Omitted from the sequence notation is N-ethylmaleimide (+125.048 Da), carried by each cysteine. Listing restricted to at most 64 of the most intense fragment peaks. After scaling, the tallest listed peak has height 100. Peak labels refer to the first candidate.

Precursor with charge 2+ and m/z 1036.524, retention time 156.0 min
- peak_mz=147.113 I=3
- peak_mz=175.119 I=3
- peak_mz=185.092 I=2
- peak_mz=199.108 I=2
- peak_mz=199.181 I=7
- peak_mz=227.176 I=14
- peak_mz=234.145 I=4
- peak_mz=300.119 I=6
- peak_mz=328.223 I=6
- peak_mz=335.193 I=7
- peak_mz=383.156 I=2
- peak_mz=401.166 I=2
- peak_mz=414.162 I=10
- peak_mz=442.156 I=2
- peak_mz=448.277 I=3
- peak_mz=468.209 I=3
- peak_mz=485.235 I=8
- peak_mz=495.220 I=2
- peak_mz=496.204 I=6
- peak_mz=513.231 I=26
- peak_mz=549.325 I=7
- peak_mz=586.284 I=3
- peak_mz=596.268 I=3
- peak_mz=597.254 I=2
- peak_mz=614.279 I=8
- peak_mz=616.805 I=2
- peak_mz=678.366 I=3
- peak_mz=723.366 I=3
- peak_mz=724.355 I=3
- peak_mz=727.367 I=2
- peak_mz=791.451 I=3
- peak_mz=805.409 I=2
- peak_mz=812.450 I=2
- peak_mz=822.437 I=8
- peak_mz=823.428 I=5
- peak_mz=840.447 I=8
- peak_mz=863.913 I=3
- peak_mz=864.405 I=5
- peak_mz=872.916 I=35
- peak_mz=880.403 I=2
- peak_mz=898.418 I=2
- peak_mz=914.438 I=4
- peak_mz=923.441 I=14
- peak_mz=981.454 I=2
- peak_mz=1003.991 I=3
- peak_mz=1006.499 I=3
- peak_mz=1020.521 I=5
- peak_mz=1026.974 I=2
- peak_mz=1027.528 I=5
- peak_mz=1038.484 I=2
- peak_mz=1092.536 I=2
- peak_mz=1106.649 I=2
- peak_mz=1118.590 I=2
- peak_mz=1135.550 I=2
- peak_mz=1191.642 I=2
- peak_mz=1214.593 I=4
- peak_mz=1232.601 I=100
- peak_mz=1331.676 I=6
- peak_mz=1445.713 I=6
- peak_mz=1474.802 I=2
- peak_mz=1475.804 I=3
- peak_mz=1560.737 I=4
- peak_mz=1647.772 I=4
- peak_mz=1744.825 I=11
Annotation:
- y1, 147.113
- internal PS, 185.092
- internal TP, 199.108
- a2, 199.181
- b2, 227.176
- y2, 234.145
- internal PSD, 300.119
- b3, 328.223
- y3, 335.193
- internal TPSD, 401.166
- internal PSDN, 414.162
- internal PDND, 442.156
- y4, 448.277
- internal PSDNV, 513.231
- y5, 549.325
- y11²⁺, 616.805
- y6, 678.366
- y13²⁺, 723.366
- b7-NH3, 724.355
- y7, 791.451
- a8, 812.450
- b8-H2O, 822.437
- b8-NH3, 823.428
- b8, 840.447
- y16-H2O²⁺, 863.913
- y16-NH3²⁺, 864.405
- y16²⁺, 872.916
- y17-H2O²⁺, 914.438
- y17²⁺, 923.441
- y9, 1020.521
- precursor-H2O²⁺, 1027.528
- y10, 1135.550
- y11-H2O, 1214.593
- y11, 1232.601
- y12, 1331.676
- y13, 1445.713
- y14, 1560.737
- y15, 1647.772
- y16, 1744.825
Assignment: LLTPSDNVPDNDLETLTSK (confidence 99%)
Mods: none; Chemical formula: C88H146N22O35; Calculated monoisotopic mass: 2071.0321 Da; Explained intensity: 83%; Backbone bonds with an ion: 16 of 18; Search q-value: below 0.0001; Precursor neutral mass: 2071.033 Da

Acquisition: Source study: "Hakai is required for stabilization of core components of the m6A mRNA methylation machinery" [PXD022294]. The sample was taken from Drosophila melanogaster. Experimental condition: strain: S2R+; material: cells; genotype: control knockdown (lacZ dsRNA). The sample was digested using trypsin. Instrument and fragmentation method: Q Exactive Plus, HCD.